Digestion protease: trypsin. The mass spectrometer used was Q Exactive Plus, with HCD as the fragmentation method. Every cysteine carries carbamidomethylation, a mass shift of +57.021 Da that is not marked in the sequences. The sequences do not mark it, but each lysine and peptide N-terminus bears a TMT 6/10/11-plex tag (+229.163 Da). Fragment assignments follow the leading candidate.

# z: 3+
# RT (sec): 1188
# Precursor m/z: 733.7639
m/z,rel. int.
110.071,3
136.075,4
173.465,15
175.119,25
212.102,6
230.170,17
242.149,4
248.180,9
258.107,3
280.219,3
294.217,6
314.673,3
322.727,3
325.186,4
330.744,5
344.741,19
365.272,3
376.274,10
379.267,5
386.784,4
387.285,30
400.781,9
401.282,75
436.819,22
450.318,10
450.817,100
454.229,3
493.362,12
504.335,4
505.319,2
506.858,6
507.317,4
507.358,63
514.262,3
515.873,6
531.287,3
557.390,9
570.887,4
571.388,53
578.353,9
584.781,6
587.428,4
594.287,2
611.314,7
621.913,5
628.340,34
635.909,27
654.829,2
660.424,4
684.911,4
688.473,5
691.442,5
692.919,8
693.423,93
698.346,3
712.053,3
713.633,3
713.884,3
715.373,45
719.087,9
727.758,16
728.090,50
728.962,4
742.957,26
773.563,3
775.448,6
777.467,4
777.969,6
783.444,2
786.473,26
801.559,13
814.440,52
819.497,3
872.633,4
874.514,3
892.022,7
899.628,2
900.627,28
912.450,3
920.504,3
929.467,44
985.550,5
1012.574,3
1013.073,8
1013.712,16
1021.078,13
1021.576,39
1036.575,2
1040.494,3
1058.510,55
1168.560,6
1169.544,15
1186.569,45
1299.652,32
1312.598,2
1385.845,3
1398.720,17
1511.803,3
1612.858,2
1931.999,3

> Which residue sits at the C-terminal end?
Arginine, symbol R.

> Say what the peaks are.
y1 +R 175.12, y4 +NLE 531.29, y5 +P 628.34, y5++ 314.67, y6 +S 715.37, y7 +V 814.44, y8 +D 929.47, y9 +E 1058.51, y10 +Q 1186.57, y11 +I 1299.65, y12 +V 1398.72, y13 +I 1511.80, y14 +T 1612.86, b1 +K 587.43, b1++ 294.22, b2 +T 688.47, b2++ 344.74, b3 +I 801.56, b3++ 401.28, b4 +V 900.63, b4++ 450.82, b5 +I 1013.71, b5++ 507.36, b6++ +Q 571.39, b7++ +E 635.91, b8 +D 1385.85, b8++ 693.42, b9++ +V 742.96, b10++ +S 786.47, b12++ +PN 892.02, y4-NH3 514.26, y5-NH3 611.31, y6-NH3 698.35, y9-H2O 1040.49, y10-H2O 1168.56, y10-NH3 1169.54, y10-H2O++ 584.78, b8-NH3++ 684.91, b10-H2O++ 777.47, a3 773.56, a4 872.63, precursor-H2O+++ 727.76, precursor-NH3+++ 728.09, internal-PN 212.10, internal-IQ 242.15, internal-QE 258.11, internal-PNL 325.19, internal-PNLE 454.23, whole tag 230.17, b10-H2O++ iso1 777.97

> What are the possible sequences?
1) KTIVIQEDVSPNLER [99%]